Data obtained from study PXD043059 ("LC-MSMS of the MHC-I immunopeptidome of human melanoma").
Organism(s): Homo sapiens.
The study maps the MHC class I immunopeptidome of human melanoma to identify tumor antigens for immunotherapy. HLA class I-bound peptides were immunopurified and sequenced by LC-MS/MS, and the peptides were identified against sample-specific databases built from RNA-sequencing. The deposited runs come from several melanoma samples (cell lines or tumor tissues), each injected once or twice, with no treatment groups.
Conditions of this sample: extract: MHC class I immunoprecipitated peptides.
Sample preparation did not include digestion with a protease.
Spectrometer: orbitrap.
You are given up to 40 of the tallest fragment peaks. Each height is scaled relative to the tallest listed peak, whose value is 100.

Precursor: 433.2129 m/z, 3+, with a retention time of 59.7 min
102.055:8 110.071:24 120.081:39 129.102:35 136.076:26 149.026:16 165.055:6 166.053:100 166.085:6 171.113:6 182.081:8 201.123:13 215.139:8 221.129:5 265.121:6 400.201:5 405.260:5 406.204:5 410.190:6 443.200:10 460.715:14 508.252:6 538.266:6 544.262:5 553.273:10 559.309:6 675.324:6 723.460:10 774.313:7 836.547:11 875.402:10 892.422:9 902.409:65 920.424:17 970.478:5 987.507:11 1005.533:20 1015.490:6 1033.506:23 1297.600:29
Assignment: KFFDHSGTLVM[Oxidation] (99%)
PTMs: oxidation on M11 | Chemical formula: C59H88N14O17S | Monoisotopic mass: 1296.6173 Da | Share of listed intensity explained: 58% | Bonds covered: 6 of 10 | Source protein: Signal peptidase complex subunit 2 (SPCS2, Q15005) | Precursor neutral mass: 1296.617 Da
Annotated peaks: 166.05 is y1 +M[Oxidation] | 265.12 is y2 +V | 538.27 is b4 | 675.32 is b5 +H | 410.19 is b7^2 +SG | 920.42 is b8 +T | 460.72 is b8^2 | 1033.51 is b9 +L | 102.06 is y1-CH4SO | 201.12 is y2-CH4SO | 559.31 is y6-CH4SO | 902.41 is b8-H2O | 1015.49 is b9-H2O | 508.25 is b9-H2O^2 | 215.14 is internal-TL | 110.07 is Imm-H | 120.08 is Imm-F